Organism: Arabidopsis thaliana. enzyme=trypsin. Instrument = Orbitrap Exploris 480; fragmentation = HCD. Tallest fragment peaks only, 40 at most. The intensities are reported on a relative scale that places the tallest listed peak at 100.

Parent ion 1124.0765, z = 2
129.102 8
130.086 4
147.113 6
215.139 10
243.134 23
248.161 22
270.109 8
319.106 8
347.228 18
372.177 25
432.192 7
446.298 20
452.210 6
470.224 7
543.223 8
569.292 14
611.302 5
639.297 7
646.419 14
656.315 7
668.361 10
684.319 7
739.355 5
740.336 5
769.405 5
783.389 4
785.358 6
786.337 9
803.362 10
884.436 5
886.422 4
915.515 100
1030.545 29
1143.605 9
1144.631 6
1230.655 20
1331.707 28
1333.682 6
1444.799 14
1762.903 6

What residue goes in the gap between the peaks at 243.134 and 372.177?
Here the gap is 129.043, a match for glutamate (E) with its residue mass of 129.043.

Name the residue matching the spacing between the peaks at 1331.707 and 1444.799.
Peak-to-peak difference 113.092; matches leucine or isoleucine (L/I), residue mass 113.084.

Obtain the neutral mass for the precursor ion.
With 1.00728 as the proton mass, (m/z − 1.00728) × 2 = 2246.138 Da.

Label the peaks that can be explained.
129.102 y1-H2O, 130.086 y1-NH3, 147.113 y1, 215.139 a2, 243.134 b2, 248.161 y2, 270.109 int. DPG, 319.106 int. GNM[Oxidation], 347.228 y3, 372.177 b3, 432.192 int. LGNM[Oxidation], 446.298 y4, 470.224 int. PGDSI, 569.292 int. PGDSIV, 639.297 b6-NH3, 646.419 y6, 785.358 b7-H2O, 786.337 b7-NH3, 803.362 b7, 915.515 y9, 1030.545 y10, 1230.655 y12, 1331.707 y13, 1444.799 y14, 1762.903 y17

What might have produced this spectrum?
LEELGNM[Oxidation]LTSLDPGDSIVVTK 99%

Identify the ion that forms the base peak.
Ion: y9. m/z: 915.515. Corresponds to the last 9 residues (PGDSIVVTK), charge 1+.

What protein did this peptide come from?
Phosphoenolpyruvate carboxylase 2 (PPC2, Q5GM68), residues 76 to 96; it is shared, with other genes numbering 2.

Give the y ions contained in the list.
y1, y2, y3, y4, y6, y9, y10, y12, y13, y14 and y17.

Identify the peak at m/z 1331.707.
Peak at m/z 1331.707, assigned y13: the last 13 residues (TSLDPGDSIVVTK), charge 1+.